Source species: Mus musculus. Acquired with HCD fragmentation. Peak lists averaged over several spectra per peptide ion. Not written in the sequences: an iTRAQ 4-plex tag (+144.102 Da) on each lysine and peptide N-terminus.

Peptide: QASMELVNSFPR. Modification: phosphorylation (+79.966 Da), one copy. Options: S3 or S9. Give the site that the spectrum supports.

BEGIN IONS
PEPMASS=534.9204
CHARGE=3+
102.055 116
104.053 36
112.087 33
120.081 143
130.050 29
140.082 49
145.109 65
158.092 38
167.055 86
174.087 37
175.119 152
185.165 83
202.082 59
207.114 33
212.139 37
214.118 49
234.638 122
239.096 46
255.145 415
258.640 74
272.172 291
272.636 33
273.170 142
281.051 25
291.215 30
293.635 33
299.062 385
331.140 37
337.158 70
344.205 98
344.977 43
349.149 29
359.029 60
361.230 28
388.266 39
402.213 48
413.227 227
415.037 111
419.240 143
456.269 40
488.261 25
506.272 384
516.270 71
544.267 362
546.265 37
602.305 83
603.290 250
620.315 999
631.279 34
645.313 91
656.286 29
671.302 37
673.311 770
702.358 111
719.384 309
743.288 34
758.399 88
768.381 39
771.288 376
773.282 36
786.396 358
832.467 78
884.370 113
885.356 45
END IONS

S3, not S9, is consistent with y4 at 506.272, y5 at 620.315 and b5 at 771.288. The modification is on S3: QAS(+79.97)MELVNSFPR.

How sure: high
Interpreted peaks:
- 620.32: y5
- 673.31: b5-H3PO4
- 255.15: y2-NH3
- 506.27: y4
- 771.29: b5
- 544.27: b4-H3PO4
- 786.40: b6-H3PO4
- 719.38: y6
- 272.17: y2
- 603.29: y5-NH3
- 413.23: b3-H3PO4
- 175.12: y1
- 120.08: immonium F
- 419.24: y3
- 273.17: b1
- 102.06: immonium E
- 884.37: b6
- 702.36: y6-NH3
- 344.21: b2
- 602.31: y5-H2O
- 832.47: y7
- 145.11: whole tag
- 202.08: int. NS
- 214.12: int. VN
- 402.21: y3-NH3
- 158.09: y1-NH3
- 174.09: int. NS-CO
- 331.14: int. NSF-H2O
- 104.05: immonium M
- 743.29: a5
- 112.09: immonium R-NH3
- 349.15: int. NSF
- 488.26: y4-H2O